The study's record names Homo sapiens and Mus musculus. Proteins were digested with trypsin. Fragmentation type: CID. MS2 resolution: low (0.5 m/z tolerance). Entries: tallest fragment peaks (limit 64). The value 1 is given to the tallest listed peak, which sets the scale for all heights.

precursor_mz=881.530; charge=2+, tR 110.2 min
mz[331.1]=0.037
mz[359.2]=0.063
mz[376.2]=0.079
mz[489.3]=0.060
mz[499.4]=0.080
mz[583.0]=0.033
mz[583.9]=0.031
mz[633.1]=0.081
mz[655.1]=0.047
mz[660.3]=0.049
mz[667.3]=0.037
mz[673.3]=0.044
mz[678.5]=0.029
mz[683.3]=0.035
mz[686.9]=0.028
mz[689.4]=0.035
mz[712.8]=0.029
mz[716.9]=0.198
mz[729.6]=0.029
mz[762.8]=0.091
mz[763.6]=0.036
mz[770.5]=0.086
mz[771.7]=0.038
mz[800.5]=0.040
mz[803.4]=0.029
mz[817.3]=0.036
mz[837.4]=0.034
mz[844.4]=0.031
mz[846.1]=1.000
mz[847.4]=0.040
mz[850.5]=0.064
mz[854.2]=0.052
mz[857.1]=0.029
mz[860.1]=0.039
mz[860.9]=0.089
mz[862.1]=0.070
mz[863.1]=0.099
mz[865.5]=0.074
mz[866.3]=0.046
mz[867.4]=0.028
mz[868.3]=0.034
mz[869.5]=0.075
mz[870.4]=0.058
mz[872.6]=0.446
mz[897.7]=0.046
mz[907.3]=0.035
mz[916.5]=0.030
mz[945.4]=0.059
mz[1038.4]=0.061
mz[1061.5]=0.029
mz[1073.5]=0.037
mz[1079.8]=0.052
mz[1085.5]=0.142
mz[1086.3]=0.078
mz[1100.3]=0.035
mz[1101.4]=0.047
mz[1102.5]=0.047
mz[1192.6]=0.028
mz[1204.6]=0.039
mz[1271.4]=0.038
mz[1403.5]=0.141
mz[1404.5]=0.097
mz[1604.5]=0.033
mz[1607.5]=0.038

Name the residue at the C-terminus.
K, lysine.

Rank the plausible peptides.
(tmt)-EPNLYVQSILK(tmt)
Est. probability: 99%

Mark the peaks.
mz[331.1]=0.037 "a1"
mz[359.2]=0.063 "none"
mz[376.2]=0.079 "y1"
mz[489.3]=0.060 "y2"
mz[499.4]=0.080 "none"
mz[583.0]=0.033 "none"
mz[583.9]=0.031 "none"
mz[633.1]=0.081 "none"
mz[655.1]=0.047 "none"
mz[660.3]=0.049 "none"
mz[667.3]=0.037 "none"
mz[673.3]=0.044 "none"
mz[678.5]=0.029 "none"
mz[683.3]=0.035 "b4"
mz[686.9]=0.028 "none"
mz[689.4]=0.035 "y4"
mz[712.8]=0.029 "none"
mz[716.9]=0.198 "none"
mz[729.6]=0.029 "none"
mz[762.8]=0.091 "none"
mz[763.6]=0.036 "none"
mz[770.5]=0.086 "none"
mz[771.7]=0.038 "none"
mz[800.5]=0.040 "y5-NH3"
mz[803.4]=0.029 "none"
mz[817.3]=0.036 "none"
mz[837.4]=0.034 "none"
mz[844.4]=0.031 "none"
mz[846.1]=1.000 "b5"
mz[847.4]=0.040 "none"
mz[850.5]=0.064 "none"
mz[854.2]=0.052 "none"
mz[857.1]=0.029 "none"
mz[860.1]=0.039 "none"
mz[860.9]=0.089 "none"
mz[862.1]=0.070 "none"
mz[863.1]=0.099 "none"
mz[865.5]=0.074 "none"
mz[866.3]=0.046 "none"
mz[867.4]=0.028 "none"
mz[868.3]=0.034 "none"
mz[869.5]=0.075 "none"
mz[870.4]=0.058 "none"
mz[872.6]=0.446 "prec-H2O++"
mz[897.7]=0.046 "none"
mz[907.3]=0.035 "none"
mz[916.5]=0.030 "y6"
mz[945.4]=0.059 "b6"
mz[1038.4]=0.061 "none"
mz[1061.5]=0.029 "y7-H2O"
mz[1073.5]=0.037 "b7"
mz[1079.8]=0.052 "y7"
mz[1085.5]=0.142 "none"
mz[1086.3]=0.078 "none"
mz[1100.3]=0.035 "none"
mz[1101.4]=0.047 "none"
mz[1102.5]=0.047 "none"
mz[1192.6]=0.028 "none"
mz[1204.6]=0.039 "none"
mz[1271.4]=0.038 "none"
mz[1403.5]=0.141 "y10"
mz[1404.5]=0.097 "y10 13C"
mz[1604.5]=0.033 "none"
mz[1607.5]=0.038 "none"

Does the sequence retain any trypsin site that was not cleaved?
No site was missed.

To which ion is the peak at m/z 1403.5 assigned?
The ion y10 gives the peak at m/z 1403.5; it corresponds to the last 10 residues (PNLYVQSILK), charge 1+.

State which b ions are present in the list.
b4, b5, b6 and b7.

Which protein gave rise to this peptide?
Ral GTPase-activating protein subunit beta (Ralgapb, Q8BQZ4, Mus musculus), residues 111 to 121.